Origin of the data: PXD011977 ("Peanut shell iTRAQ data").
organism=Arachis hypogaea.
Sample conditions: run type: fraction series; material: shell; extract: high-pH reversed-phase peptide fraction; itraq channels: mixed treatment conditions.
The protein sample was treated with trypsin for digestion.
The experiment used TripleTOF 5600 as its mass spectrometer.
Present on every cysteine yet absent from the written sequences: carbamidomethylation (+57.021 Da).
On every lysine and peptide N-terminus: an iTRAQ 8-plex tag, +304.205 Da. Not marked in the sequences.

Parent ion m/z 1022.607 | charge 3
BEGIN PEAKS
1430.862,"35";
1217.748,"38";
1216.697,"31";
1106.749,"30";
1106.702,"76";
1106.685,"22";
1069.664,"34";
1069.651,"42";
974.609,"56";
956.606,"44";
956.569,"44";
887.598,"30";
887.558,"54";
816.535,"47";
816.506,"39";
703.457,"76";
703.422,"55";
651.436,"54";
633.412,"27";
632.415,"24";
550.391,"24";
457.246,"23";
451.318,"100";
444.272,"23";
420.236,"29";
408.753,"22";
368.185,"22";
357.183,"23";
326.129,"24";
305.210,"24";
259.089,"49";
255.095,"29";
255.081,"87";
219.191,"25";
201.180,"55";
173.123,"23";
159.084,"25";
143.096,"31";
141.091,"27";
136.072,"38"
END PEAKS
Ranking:
1) DVLALASLEVDLSSIEPGTTVTVK (highly likely, 90%)
Modified residues: only the fixed ones
Share of listed intensity explained: 33%
Backbone bonds with an ion: 9 of 23
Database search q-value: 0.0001
Peak annotations:
b1: 420.236
y1: 451.318
y2: 550.391
y3-18: 633.412
y3: 651.436
b4: 703.422
b5: 816.506
b6: 887.558
b7-18: 956.569
b8-18: 1069.651
y8: 1106.685
b9: 1216.697